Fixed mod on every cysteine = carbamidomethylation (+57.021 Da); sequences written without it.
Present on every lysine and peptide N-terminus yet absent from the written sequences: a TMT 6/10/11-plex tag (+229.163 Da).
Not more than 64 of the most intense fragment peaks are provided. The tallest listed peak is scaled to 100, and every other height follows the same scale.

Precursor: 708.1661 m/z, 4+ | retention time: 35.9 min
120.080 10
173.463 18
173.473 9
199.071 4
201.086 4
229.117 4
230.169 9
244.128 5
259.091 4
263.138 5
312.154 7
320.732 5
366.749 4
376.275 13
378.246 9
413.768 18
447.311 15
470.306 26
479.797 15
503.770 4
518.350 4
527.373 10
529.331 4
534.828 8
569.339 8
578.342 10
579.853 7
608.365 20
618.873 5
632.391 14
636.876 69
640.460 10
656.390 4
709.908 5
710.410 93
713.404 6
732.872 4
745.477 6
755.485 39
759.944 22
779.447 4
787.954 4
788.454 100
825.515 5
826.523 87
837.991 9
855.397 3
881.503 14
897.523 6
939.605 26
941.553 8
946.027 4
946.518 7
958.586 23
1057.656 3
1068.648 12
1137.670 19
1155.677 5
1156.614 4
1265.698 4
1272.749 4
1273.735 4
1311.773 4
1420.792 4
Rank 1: LALIDAIESVGVFGGTVPESLRK
Probability: 99%
Other possibilities: none
Mods: only the fixed ones
Chemical formula: C123[13C]8H219N29[15N]2O37
Monoisotopic mass: 2828.6417 Da
Explained intensity: 73%
Bonds covered: 17 of 22
Protein: Phosphotransferase (CTHT_0041180, G0SA67)
Neutral mass: 2828.635 Da
Marked peaks:
120.080,immonium F
229.117,int ID
230.169,intact tag
244.128,int SVG
366.749,y4++
376.275,y1
479.797,y6++
527.373,b3
529.331,y7++
579.853,y8++
608.365,y9++
636.876,y10++
640.460,b4
710.410,y11++
755.485,b5
759.944,y12++
779.447,y13-H2O++
788.454,y13++
826.523,b6
837.991,y14++
881.503,y15++
939.605,b7
941.553,y6-NH3
946.027,y16++
958.586,y6
1057.656,y7
1068.648,b8
1137.670,b9-H2O
1155.677,b9
1272.749,y10
1311.773,b11

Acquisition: Sample organism: Thermochaetoides thermophila. Sample details: strain: CGMCC 3.17990; material: mycelium; medium: CCM medium; time: 3 days growth; temperature: 30, 50 and 55 °C mixed in one TMT set; fraction: 4. Peptides were produced with trypsin as the protease. The peptide ions were fragmented by HCD; the mass spectrometer was Q Exactive Plus.